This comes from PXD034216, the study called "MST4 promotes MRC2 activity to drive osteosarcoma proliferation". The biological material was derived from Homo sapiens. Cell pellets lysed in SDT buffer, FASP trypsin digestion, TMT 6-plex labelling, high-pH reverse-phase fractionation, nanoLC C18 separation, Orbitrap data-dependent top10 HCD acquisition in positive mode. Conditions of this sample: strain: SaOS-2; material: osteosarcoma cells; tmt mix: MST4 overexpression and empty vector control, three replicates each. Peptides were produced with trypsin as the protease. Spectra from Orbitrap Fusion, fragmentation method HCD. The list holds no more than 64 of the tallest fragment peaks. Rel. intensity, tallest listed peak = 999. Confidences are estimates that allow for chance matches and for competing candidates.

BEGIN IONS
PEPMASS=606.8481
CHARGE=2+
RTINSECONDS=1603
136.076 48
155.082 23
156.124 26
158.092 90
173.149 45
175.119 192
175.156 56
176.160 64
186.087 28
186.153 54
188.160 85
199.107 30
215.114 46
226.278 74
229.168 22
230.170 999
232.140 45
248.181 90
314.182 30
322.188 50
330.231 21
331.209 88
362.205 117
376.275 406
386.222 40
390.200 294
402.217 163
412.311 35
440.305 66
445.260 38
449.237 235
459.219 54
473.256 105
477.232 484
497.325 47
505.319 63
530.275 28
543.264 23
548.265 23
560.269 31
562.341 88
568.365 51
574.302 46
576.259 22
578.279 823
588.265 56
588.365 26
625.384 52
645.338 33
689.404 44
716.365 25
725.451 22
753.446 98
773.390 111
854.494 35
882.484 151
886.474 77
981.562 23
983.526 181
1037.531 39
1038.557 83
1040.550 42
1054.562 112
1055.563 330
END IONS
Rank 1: [TMT6plex]-PLGAGQEVGR
Confidence: 99%
PTMs: a TMT 6/10/11-plex tag on the N-terminus
Chemical formula: C49[13C]4H90N15[15N]O16
Error: -0.7 ppm
Share of listed intensity explained: 33%
Backbone bonds with an ion: 9 of 9
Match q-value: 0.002
Protein match: Cleavage and polyadenylation specificity factor subunit 3 (CPSF3, Q9UKF6)
Protein positions: 16-25
Peak annotations:
158.09: y1-NH3+
175.12: y1+
215.11: y2-NH3+
230.17: cleaved tag
232.14: y2+
314.18: y3-NH3+
331.21: y3+
412.31: a2+
440.31: b2+
497.33: b3+
568.37: b4+
625.38: b5+
645.34: y6+
716.37: y7+
725.45: a6+
753.45: b6+
773.39: y8+
854.49: a7+
882.48: b7+
886.47: y9+
981.56: b8+